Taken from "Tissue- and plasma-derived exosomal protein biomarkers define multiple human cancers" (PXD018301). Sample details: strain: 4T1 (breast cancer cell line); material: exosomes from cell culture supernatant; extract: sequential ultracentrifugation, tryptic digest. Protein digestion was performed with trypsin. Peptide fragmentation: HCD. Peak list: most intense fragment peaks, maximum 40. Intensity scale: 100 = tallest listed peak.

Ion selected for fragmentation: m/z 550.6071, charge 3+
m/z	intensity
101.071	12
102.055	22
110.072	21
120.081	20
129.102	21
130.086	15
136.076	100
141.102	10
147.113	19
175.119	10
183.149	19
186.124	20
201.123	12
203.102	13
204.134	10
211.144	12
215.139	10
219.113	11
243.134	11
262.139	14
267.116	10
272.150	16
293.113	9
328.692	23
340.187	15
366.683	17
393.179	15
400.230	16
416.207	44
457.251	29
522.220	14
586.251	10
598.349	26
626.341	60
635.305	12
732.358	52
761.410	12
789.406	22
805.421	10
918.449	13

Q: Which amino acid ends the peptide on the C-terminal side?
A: Lysine, written K.

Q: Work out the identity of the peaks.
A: {"147.113": "y1 +K", "262.139": "y2 +D", "393.179": "y3 +M", "522.220": "y4 +E", "635.305": "y5 +L", "732.358": "y6 +P", "366.683": "y6++", "416.207": "b3 +C(+57.02)RV", "626.341": "b5 +PI", "789.406": "b6 +Y", "918.449": "b7 +E", "129.102": "y1-H2O", "130.086": "y1-NH3", "598.349": "a5", "761.410": "a6", "183.149": "internal PI-CO", "211.144": "internal PI", "215.139": "internal LE-CO", "243.134": "internal LE", "293.113": "internal YE", "340.187": "internal EPL", "586.251": "internal PLEMD", "102.055": "E immonium", "136.076": "Y immonium"}

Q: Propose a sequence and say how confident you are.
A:
- C(+57.02)RVPIYEPLEMDK	near certain